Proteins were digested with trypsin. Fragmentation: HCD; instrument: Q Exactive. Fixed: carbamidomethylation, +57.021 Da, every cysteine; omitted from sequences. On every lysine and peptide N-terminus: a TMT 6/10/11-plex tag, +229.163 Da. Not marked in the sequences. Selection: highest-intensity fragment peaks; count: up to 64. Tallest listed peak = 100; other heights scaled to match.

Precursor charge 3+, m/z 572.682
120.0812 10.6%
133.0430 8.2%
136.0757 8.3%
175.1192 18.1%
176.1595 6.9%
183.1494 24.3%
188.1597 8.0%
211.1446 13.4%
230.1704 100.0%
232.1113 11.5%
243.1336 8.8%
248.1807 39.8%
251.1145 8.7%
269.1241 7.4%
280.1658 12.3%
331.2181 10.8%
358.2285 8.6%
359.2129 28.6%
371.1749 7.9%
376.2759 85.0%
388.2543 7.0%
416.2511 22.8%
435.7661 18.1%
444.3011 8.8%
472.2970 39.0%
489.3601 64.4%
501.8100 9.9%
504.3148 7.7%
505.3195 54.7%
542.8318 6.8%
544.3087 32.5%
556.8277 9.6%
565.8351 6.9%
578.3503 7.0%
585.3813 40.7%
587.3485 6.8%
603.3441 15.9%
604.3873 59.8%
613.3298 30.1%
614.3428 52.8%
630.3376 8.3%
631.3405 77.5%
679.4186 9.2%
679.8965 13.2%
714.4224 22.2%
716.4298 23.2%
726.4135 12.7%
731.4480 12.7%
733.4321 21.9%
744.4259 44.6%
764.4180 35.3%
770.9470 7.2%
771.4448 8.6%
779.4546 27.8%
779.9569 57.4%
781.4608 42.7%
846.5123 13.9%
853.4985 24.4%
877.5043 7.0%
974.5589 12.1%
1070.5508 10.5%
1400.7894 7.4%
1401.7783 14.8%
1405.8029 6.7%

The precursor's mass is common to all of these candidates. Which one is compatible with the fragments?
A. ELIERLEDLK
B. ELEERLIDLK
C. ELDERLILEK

A, that is, ELIERLEDLK. b and y ions matched: 14 for A, 8 for B and 5 for C.

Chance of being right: 0.99
Peak assignments: 230.1704 (tag ion) | 331.2181 (a1) | 359.2129 (b1) | 376.2759 (y1) | 435.7661 (b5^2) | 444.3011 (a2) | 472.2970 (b2) | 489.3601 (y2) | 501.8100 (y6^2) | 556.8277 (b7^2) | 585.3813 (b3) | 604.3873 (y3) | 614.3428 (b8^2) | 679.4186 (y9^2) | 714.4224 (b4) | 733.4321 (y4) | 846.5123 (y5) | 853.4985 (b5-NH3)
Probably co-isolated: WQSIPLCVEK [z=3] - 505.3195 (y2) | 544.3087 (b2) | 631.3405 (b3) | 744.4259 (b4) | 764.4180 (y4) | 877.5043 (y5) | 974.5589 (y6)